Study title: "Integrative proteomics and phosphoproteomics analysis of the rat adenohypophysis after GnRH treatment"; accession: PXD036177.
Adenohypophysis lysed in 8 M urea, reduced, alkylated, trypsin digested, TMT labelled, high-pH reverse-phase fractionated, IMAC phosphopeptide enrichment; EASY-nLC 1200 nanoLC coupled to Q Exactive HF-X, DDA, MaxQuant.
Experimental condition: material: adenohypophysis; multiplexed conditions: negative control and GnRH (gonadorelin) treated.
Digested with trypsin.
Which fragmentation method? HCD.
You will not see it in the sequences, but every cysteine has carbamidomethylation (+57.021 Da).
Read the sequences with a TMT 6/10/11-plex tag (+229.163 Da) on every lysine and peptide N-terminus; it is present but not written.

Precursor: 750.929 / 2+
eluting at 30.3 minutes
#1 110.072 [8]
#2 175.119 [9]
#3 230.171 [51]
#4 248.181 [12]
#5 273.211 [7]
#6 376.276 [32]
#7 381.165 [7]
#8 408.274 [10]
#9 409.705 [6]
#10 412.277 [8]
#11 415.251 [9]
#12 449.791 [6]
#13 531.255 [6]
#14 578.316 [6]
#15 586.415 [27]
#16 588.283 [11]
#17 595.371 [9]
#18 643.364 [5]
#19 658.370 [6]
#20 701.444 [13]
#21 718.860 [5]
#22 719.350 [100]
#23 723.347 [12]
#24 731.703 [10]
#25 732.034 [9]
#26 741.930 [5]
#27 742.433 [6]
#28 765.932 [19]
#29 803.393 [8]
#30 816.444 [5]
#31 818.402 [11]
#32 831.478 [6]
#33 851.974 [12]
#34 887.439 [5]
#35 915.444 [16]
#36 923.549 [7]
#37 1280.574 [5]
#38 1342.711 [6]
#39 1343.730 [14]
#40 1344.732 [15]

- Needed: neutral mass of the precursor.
  1499.843 Da, where the mass equals 2 times (m/z − 1.00728).

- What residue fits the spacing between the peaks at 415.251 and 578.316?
  The difference is 163.065, which corresponds to tyrosine (Y), residue mass 163.063.

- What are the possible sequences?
  GQYSSYPIK, probability 0.99

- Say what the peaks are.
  [(230.17, "intact tag"), (376.28, "y1+"), (415.25, "b2+"), (578.32, "b3+"), (586.42, "y3+"), (741.93, "p-H2O++"), (742.43, "p-H2O++ 13C"), (915.44, "b6+"), (923.55, "y6+")]

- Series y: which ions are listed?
  y1, y3 and y6.